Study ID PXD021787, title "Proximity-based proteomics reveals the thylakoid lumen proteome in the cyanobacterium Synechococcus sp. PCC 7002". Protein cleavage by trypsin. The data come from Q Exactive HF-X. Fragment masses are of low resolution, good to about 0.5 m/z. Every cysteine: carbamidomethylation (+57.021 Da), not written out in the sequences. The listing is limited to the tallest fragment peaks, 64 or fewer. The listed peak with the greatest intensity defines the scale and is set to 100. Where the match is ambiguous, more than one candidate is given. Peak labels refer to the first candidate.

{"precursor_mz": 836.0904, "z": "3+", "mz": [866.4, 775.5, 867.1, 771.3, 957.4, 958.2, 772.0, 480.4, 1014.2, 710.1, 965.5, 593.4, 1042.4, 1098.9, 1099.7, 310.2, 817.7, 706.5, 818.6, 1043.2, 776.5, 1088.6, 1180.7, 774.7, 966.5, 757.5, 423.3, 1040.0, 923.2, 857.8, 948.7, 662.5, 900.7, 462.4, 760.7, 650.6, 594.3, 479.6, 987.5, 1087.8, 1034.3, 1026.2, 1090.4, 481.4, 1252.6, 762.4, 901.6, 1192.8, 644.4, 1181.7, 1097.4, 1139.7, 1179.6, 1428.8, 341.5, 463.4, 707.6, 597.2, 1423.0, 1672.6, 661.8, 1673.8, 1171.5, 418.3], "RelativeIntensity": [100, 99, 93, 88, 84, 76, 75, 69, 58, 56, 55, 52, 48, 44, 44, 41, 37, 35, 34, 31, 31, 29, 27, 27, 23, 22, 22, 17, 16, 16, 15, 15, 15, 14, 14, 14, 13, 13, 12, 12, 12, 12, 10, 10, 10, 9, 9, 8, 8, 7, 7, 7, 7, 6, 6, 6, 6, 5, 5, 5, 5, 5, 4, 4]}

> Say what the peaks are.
{"310.2": "y2 +YK", "423.3": "y3 +I", "480.4": "y4 +G", "593.4": "y5 +I", "706.5": "y6 +I", "965.5": "y8 +MQ", "1192.8": "y10 +NL", "597.2": "y10++", "661.8": "y11++ +E", "710.1": "y12++ +P", "760.7": "y13++ +T", "866.4": "y15++ +PD", "923.2": "y16++ +L", "1040.0": "y18++ +SM[Oxidation]", "1097.4": "y20++ +GG", "662.5": "b7", "775.5": "b8 +L", "987.5": "b10 +PD", "1428.8": "b14", "771.3": "b15++ +L", "1672.6": "b16 +M", "900.7": "b17++ +Q", "957.4": "b18++ +I", "1014.2": "b19++ +I", "1042.4": "b20++ +G", "1098.9": "b21++ +I", "1180.7": "b22++ +Y", "462.4": "y4-H2O", "644.4": "b7-H2O", "757.5": "b8-H2O", "762.4": "b15-H2O++", "1090.4": "b21-H2O++", "1171.5": "b22-H2O++", "948.7": "b18-H2O++ or y8-NH3", "463.4": "y4-H2O 13C", "481.4": "y4 13C", "594.3": "y5 13C", "707.6": "y6 13C", "776.5": "b8 13C", "966.5": "y8 13C", "1673.8": "b16 13C"}

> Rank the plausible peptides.
1) LEAGGSM[Oxidation]LPDTPENLMQIIGIYK | very strong